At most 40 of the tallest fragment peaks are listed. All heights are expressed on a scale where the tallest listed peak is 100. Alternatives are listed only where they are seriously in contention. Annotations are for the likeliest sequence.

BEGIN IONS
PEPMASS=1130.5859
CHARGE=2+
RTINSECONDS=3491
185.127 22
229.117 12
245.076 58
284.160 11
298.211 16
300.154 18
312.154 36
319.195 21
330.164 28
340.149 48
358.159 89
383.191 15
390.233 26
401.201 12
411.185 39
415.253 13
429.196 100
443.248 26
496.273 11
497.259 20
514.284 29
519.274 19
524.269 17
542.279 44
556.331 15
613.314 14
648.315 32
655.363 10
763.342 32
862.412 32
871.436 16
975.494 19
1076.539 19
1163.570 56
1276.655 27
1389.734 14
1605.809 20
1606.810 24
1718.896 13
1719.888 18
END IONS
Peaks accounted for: y3 +TAK 319.195 | y4 +A 390.233 | y5 +E 519.274 | y6 +E 648.315 | y7 +D 763.342 | y8 +V 862.412 | y9 +I 975.494 | y10 +T 1076.539 | y11 +S 1163.570 | y12 +I 1276.655 | y13 +L 1389.734 | y15 +TD 1605.809 | y16 +I 1718.896 | b2 +ED 245.076 | b3 +I 358.159 | b4 +A 429.196 | b5 +I 542.279 | b6 +I 655.363 | b8 +TD 871.436 | b3-H2O 340.149 | b4-H2O 411.185 | b5-H2O 524.269 | a3 330.164 | a4 401.201 | a5 514.284 | IA internal 185.127 | DI internal 229.117 | IAI internal 298.211 | DIA internal 300.154 | LIST internal 415.253 | IITD internal 443.248 | y15 M+1 1606.810 | y16 M+1 1719.888
Rank 1: EDIAIITDLISTIVDEEATAK (confident)
Chemical formula: C98H166N22O38
Bonds covered: 16 of 20
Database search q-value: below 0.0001
Species: Flavobacterium johnsoniae
Order not shown by the fragments: E1-D2, T7-D8, T19-K21

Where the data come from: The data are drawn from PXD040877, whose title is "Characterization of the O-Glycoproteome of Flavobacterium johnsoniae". This one is from Flavobacterium johnsoniae UW101. The sample: strain: UW101; material: soluble fraction; extract: SDS-PAGE gel bands, trypsin digest. Proteins were subjected to digestion with trypsin. Instrument: Orbitrap Fusion Lumos.